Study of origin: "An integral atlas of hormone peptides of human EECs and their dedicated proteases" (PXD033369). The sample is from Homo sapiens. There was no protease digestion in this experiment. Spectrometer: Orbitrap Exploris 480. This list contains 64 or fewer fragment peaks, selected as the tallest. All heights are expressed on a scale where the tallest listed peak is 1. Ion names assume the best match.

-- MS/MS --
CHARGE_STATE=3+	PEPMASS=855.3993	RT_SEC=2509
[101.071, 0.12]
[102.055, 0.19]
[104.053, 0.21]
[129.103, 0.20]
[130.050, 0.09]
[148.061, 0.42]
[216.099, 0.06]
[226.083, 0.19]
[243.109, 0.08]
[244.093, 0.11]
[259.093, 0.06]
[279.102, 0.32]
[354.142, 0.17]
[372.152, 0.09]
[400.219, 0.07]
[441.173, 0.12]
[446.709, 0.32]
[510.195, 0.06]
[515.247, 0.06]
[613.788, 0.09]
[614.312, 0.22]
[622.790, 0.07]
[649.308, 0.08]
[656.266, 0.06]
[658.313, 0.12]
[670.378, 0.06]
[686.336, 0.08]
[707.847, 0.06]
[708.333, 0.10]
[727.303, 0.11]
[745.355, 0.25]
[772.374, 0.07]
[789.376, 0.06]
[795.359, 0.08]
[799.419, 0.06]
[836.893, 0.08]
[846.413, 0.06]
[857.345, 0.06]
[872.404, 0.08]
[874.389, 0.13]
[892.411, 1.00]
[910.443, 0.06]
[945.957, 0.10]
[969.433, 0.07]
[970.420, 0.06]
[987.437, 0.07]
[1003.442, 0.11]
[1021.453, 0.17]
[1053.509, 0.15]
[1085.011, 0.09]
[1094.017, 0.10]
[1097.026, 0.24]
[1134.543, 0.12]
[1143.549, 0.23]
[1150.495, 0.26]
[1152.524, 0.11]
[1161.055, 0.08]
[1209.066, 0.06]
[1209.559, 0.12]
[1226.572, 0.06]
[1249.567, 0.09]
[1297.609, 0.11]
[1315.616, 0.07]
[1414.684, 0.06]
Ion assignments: 148.061 is y1 | 279.102 is y2 | 708.333 is y6 | 795.359 is y7 | 892.411 is y8 | 446.709 is y8++ | 1021.453 is y9 | 1150.495 is y10 | 1249.567 is y11 | 789.376 is y14++ | 910.443 is y16++ | 945.957 is y17++ | 1053.509 is y19++ | 1097.026 is y20++ | 1161.055 is y21++ | 244.093 is b2 | 372.152 is b3 | 987.437 is b9 | 622.790 is b11++ | 1315.616 is b12 | 658.313 is b12++ | 1414.684 is b13 | 707.847 is b13++ | 772.374 is b14++ | 836.893 is b15++ | 1094.017 is b20++ | 1143.549 is b21++ | 1209.066 is b22++ | 130.050 is y1-H2O | 874.389 is y8-H2O | 1003.442 is y9-H2O | 1152.524 is y21-NH3++ | 1209.559 is y22-NH3++ | 226.083 is b2-H2O | 354.142 is b3-H2O | 441.173 is b4-H2O | 656.266 is b6-H2O | 727.303 is b7-H2O | 969.433 is b9-H2O | 970.420 is b9-NH3 | 1226.572 is b11-H2O | 613.788 is b11-H2O++ | 1297.609 is b12-H2O | 649.308 is b12-H2O++ | 1085.011 is b20-H2O++ | 1134.543 is b21-H2O++ | 102.055 is a1 | 216.099 is a2 | 243.109 is NQ internal | 259.093 is EE internal | 400.219 is PSSK internal | 515.247 is PSSKD internal | 101.071 is imm(Q) | 104.053 is imm(M)
Possible identities:
#1 ENQSSQAELKEAVEEPSSKDVME 0.99
PTMs: none; Intensity explained: 87%; Backbone bonds with an ion: 16 of 22; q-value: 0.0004; Source protein: Chromogranin-A (CHGA, P10645); Observed mass: 2563.176 Da; Residues the ladder does not order: E1-N2, S5-Q6, E8-L9, K10-E11, S18-D20